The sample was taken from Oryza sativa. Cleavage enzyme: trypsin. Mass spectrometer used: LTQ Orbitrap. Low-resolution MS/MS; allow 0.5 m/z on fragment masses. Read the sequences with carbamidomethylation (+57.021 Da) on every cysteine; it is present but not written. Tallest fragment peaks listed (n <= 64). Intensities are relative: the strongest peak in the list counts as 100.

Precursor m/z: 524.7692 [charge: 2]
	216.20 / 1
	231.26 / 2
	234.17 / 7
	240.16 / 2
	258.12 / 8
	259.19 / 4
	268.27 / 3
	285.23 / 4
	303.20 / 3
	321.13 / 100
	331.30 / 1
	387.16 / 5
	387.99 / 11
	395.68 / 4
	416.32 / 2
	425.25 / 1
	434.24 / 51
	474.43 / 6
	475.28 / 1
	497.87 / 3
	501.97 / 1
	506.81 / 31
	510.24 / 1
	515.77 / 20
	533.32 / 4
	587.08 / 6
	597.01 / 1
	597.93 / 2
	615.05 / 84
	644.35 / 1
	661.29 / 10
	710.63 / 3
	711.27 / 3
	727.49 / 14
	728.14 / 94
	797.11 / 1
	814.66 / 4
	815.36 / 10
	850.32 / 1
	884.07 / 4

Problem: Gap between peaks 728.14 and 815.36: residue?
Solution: gap=87.22; residue=serine (S); residue mass=87.03

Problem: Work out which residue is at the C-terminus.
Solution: The residue is lysine (K).

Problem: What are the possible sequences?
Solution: [Gln->pyro-Glu]-QFEQVLSSK [99%]

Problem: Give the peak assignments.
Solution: y3 at 321.13 | b6 at 728.14 | b5 at 615.05 | y4 at 434.24 | precursor-H2O++ at 515.77 | b3 at 387.99 | b7 at 815.36 | y6 at 661.29 | y5-H2O++ at 258.12 | y2 at 234.17 | y5 at 533.32 | y7++ at 395.68 | y3-H2O at 303.20 | b6-NH3 at 711.27 | a2 at 231.26

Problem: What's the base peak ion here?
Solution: m/z 321.13 is y3: the last 3 residues (SSK), charge 1+.

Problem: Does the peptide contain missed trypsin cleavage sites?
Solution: Missed cleavages: none.

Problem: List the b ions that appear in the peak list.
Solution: b3, b5, b6 and b7.

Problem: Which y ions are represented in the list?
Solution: y2, y3, y4, y5, y6 and y7.